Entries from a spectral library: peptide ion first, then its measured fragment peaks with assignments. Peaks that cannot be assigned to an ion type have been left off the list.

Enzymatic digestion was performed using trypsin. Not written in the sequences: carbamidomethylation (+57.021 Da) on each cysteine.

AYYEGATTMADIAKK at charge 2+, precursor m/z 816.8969
m/z 207.109; abundance 1; ion a2
m/z 398.164; abundance 7; ion b3
m/z 459.325; abundance 2; ion y4
m/z 527.215; abundance 1; ion b4
m/z 553.799; abundance 1; ion y11²⁺
m/z 584.233; abundance 3; ion b5
m/z 609.309; abundance 1; ion y12-H2O²⁺
m/z 627.273; abundance 2; ion a6
m/z 645.390; abundance 3; ion y6
m/z 655.269; abundance 3; ion b6
m/z 691.342; abundance 2; ion y13-NH3²⁺
m/z 699.850; abundance 9; ion y13²⁺
m/z 776.433; abundance 2; ion y7
m/z 877.477; abundance 2; ion y8
m/z 978.515; abundance 2; ion y9
m/z 1106.585; abundance 2; ion y11
m/z 1107.581; abundance 2; ion y11 iso1
m/z 1108.576; abundance 2; ion y11 iso2
m/z 1235.629; abundance 3; ion y12
m/z 1398.686; abundance 21; ion y13
m/z 1561.753; abundance 3; ion y14
m/z 1632.785; abundance 100; ion p
Probability correct: 99%